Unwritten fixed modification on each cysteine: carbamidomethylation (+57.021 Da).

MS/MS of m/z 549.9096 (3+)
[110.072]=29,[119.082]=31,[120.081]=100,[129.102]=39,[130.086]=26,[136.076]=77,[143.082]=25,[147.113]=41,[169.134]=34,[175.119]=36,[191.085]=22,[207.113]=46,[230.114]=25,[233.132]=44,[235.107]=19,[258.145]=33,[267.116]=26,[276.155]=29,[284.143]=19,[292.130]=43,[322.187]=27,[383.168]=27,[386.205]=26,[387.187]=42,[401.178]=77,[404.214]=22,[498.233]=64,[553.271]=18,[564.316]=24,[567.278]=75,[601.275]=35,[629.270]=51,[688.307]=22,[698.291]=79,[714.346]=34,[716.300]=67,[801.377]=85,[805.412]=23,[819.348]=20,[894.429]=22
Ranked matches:
- ERDPMSMSFYQEK (almost certain, 99%)
Mods: none; Calculated monoisotopic mass: 1646.7069 Da; Matched intensity: 74%; Backbone bonds with an ion: 10 of 12; Order not fixed by the main ion series: E1-D3
Interpreted peaks: 147.113 is y1, 276.155 is y2, 404.214 is y3, 567.278 is y4, 284.143 is y4 2+, 714.346 is y5, 801.377 is y6, 401.178 is b3, 498.233 is b4, 629.270 is b5, 716.300 is b6, 129.102 is y1-H2O, 130.086 is y1-NH3, 258.145 is y2-H2O, 386.205 is y3-H2O, 387.187 is y3-NH3, 383.168 is b3-H2O, 698.291 is b6-H2O, 601.275 is a5, 688.307 is a6, 207.113 is SF-CO internal, 235.107 is SF internal, 292.130 is YQ internal, 120.081 is F immonium, 136.076 is Y immonium

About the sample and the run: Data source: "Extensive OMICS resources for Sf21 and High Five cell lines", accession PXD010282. Organisms in this study: Spodoptera frugiperda and Trichoplusia ni. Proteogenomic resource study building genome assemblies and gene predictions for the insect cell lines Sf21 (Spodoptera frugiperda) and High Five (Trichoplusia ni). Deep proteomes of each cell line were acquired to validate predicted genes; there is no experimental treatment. Sample conditions: strain: Sf21; material: cells; extract: tryptic peptides, high pH reversed-phase prefractionated; method: MaxQuant Andromeda peak list, HCD FTMS. Proteolysis: trypsin. Processing: isotope clusters collapsed and converted to charge 1; other peaks left as measured.